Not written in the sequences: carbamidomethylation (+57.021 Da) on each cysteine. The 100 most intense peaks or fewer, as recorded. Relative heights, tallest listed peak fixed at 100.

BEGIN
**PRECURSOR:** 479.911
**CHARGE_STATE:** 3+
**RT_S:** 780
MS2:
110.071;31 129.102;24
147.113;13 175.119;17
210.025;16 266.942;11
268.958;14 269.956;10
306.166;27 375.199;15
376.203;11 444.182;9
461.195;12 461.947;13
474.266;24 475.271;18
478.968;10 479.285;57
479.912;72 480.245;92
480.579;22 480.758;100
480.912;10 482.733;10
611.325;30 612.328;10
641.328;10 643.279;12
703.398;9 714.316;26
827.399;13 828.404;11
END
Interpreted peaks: 175.119 y1 +R, 375.199 y3 +AE, 474.266 y4 +V, 611.325 y5 +H, 306.166 y5++, 444.182 b4, 643.279 b6 +QA, 714.316 b7 +A, 827.399 b8 +L, 482.733 b9++ +H, 479.912 precursor+++, 110.071 immonium H, 480.245 precursor+++ iso1, 480.579 precursor+++ iso2, 480.912 precursor+++ iso3, 612.328 y5 iso1, 828.404 b8 iso1
Peptide matches:
- RGDDQAALHVAER | 0.99
Modifications: none
Chemical formula: C58H96N22O21
Cleavages seen: 7 of 12
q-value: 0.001
Neutral mass: 1436.711 Da

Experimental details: Digested with trypsin. Recorded on Orbitrap Astral.